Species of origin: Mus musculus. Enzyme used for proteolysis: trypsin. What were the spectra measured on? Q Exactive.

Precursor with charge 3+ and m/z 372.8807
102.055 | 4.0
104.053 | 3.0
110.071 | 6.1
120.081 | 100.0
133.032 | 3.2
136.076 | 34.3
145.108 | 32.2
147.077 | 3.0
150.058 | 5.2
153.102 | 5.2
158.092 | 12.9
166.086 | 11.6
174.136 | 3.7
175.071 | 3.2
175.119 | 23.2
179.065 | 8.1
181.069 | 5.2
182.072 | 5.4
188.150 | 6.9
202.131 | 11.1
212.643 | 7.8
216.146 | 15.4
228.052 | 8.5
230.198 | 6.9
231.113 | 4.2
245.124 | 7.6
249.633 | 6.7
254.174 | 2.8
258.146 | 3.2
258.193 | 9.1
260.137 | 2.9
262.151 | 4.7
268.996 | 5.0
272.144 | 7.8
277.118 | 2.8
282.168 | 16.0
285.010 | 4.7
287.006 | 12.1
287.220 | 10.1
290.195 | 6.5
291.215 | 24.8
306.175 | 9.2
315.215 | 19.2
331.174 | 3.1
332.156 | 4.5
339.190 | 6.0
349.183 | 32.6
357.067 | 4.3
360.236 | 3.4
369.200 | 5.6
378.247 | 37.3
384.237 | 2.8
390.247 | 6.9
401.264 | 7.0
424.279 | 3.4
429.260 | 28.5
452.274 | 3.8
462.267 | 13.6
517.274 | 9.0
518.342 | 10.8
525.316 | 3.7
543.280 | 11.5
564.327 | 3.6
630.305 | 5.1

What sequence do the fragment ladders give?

The precursor appears at m/z 372.8807 with charge 3+; its neutral mass is 1115.620 Da.

The y-ion series, read from the C-terminus, with a start of 19.018 (water plus a proton):
y1 291.215: +272.197 = K(+144.10)
y2 378.247: +87.032 = S
y3 525.316: +147.069 = F
Taking the last y ion from MH+ leaves 591.31 = a gap of unknown composition

From a start of one proton (1.007), the b ions read from the N-terminal end:
b1 216.146: +215.139 = A with the terminal +144.10
b2 315.215: +99.069 = V
b3 429.260: +114.045 = N

Across the two ladders, b 429.260 to the complement of y 525.316: 163.06 = Y

Record: peptide (itraq4)-AVNYFSK(itraq4), matched; mass 1115.622 Da, calculated.

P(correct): 95%
Identified fragments:
| m/z | ion |
|---|---|
| 120.081 | Imm-F |
| 136.076 | Imm-Y |
| 145.108 | tag ion |
| 188.150 | a_1 |
| 216.146 | b_1 |
| 287.220 | a_2 |
| 291.215 | y_1 |
| 315.215 | b_2 |
| 360.236 | y_2-H2O |
| 378.247 | y_2 |
| 401.264 | a_3 |
| 429.260 | b_3 |
| 525.316 | y_3 |